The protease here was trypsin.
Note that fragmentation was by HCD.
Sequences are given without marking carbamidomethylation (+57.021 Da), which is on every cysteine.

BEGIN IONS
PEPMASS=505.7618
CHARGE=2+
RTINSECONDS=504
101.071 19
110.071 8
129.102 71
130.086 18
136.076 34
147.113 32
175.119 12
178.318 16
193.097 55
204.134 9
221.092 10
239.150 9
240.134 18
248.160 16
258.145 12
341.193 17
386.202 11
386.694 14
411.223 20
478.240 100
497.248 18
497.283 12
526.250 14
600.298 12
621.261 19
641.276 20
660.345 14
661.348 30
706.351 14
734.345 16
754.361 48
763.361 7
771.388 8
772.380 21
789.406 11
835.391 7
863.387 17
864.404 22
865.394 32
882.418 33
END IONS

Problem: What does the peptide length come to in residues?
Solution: 8 residues long.

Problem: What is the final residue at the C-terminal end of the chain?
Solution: Lysine, written K.

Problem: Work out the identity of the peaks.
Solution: 147.113 = y1 +K, 248.160 = y2 +T, 411.223 = y3 +Y, 526.250 = y4 +D, 641.276 = y5 +D, 754.361 = y6 +I, 882.418 = y7 +Q, 600.298 = b5, 763.361 = b6 +Y, 864.404 = b7 +T, 129.102 = y1-18, 130.086 = y1-17, 865.394 = y7-17, 239.150 = b2-18, 240.134 = b2-17, 497.248 = parent-17^2, 101.071 = Q immonium, 136.076 = Y immonium

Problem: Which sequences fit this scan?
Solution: KQIDDYTK
Confidence: 99%

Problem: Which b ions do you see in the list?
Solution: b5, b6 and b7.

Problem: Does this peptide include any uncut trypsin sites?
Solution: 1 found, after K1.

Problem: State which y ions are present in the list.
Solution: y1, y2, y3, y4, y5, y6 and y7.